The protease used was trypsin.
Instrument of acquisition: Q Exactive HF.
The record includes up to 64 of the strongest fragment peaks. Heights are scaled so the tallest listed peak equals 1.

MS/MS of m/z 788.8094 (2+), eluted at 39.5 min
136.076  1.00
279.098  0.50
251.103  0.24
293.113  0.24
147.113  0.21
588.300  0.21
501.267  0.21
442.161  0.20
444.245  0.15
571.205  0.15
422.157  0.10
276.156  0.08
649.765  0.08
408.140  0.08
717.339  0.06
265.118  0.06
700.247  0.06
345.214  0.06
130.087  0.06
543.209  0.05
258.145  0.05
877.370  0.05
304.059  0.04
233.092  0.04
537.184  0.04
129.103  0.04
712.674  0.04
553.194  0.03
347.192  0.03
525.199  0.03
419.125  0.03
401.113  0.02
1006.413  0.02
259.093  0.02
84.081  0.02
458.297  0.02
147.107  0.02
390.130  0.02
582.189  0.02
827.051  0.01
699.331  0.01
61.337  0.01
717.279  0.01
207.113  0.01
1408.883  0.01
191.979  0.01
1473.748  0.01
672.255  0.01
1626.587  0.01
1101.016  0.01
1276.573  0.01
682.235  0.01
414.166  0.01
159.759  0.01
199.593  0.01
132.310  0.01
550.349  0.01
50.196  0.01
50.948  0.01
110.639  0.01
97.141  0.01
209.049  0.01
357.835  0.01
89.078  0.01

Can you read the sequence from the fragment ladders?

Precursor at m/z 788.8094 and 2+, hence neutral mass 1575.604 Da.

y series | from C-terminus | start H2O + H+ (19.018):
y1 147.113: +128.095 = K
y2 276.156: +129.043 = E
y3 347.192: +71.036 = A
y4 444.245: +97.053 = P
y5 501.267: +57.022 = G
y6 588.300: +87.033 = S
y7 717.339: +129.039 = E
y8 877.370: +160.031 = C(+57.02)
y9 1006.413: +129.043 = E
Mass difference, last y ion to MH+: 570.20 = an unresolved gap

Starting from a proton (1.007), the b series reads from the N-terminus:
b2 279.098: +278.091 = a gap that fits D + Y, or F + M, or M + M(+15.99) (order open)
b3 442.161: +163.063 = Y
b4 571.205: +129.044 = E
b5 700.247: +129.042 = E

Putting the steps together: <278.091>YEEC[Carbamidomethyl]ESGPAEK. This is not a full sequence.

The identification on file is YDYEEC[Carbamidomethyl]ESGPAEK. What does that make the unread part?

YD accounts for the 278.091 gap (calc. 278.090).
Whole peptide: calculated 1575.604 Da, measured 1575.604.

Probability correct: 0.99
Assignments: Imm-K-NH3 (84.08); y1-H2O (129.10); y1-NH3 (130.09); Imm-Y (136.08); y1 (147.11); a2 (251.10); y2-H2O (258.15); internal EE (259.09); internal YE-CO (265.12); y2 (276.16); b2 (279.10); internal YE (293.11); y3 (347.19); internal DYE-H2O (390.13); internal EEC[Carbamidomethyl]-H2O (401.11); internal DYE (408.14); a3 (414.17); internal EEC[Carbamidomethyl] (419.13); internal YEE (422.16); b3 (442.16); y4 (444.25); y5 (501.27); internal DYEE (537.18); a4 (543.21); b4-H2O (553.19); b4 (571.21); internal YEEC[Carbamidomethyl] (582.19); y6 (588.30); y11^2 (649.77); a5 (672.26); b5-H2O (682.24); y7-H2O (699.33); b5 (700.25); y7 (717.34); y8 (877.37); y9 (1006.41)